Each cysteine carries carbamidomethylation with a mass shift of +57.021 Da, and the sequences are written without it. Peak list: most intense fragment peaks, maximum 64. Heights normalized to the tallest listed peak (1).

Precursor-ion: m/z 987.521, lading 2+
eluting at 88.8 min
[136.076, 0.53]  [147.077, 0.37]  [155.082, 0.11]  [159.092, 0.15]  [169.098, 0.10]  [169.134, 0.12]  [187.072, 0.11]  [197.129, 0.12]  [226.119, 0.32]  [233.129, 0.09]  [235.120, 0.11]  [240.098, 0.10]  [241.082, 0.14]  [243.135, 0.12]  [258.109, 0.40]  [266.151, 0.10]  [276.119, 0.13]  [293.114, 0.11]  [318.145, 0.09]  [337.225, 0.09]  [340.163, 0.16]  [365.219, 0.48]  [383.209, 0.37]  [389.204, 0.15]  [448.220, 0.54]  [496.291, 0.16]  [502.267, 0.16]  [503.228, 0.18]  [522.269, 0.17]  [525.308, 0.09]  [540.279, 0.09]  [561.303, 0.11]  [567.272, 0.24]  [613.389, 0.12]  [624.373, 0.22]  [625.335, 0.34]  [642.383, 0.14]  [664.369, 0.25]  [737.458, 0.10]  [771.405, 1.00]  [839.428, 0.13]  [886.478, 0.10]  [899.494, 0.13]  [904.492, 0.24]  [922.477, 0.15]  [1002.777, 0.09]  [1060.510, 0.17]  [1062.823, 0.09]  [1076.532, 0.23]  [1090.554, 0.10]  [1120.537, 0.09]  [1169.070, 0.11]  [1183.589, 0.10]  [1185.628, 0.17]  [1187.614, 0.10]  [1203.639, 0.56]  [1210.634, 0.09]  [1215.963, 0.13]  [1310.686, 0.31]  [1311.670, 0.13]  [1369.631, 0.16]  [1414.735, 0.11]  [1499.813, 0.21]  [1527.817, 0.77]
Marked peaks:
y1	147.077
y2	276.119
y3	389.204
y6	771.405
y12	1310.686
b2	187.072
b7	664.369
b12	1090.554
b13	1203.639
y2-H2O	258.109
b13-H2O	1185.628
PGA internal	226.119
PAP internal	266.151
PGAN internal	340.163
PAPV internal	365.219
PWV internal	383.209
IPWV internal	496.291
PGANSI internal	540.279
PWVLE internal	625.335
immonium W	159.092
Best candidate: DALPAPVPGANSIPWVLEQ 0.90
Modifications: none
Elemental formula: C91H140N22O27
Theoretical neutral mass: 1973.0258 Da
Explained intensity: 44%
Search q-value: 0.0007
Taxon: Homo sapiens
Measured neutral mass: 1973.027 Da

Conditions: The sample under study is from Homo sapiens. The sample: strain: Fibro-iPSC; material: cells; treatment: untreated; extract: MHC class I immunoprecipitation (W6/32). No digest: the peptides were measured without adding a protease. Source instrument: Q Exactive HF.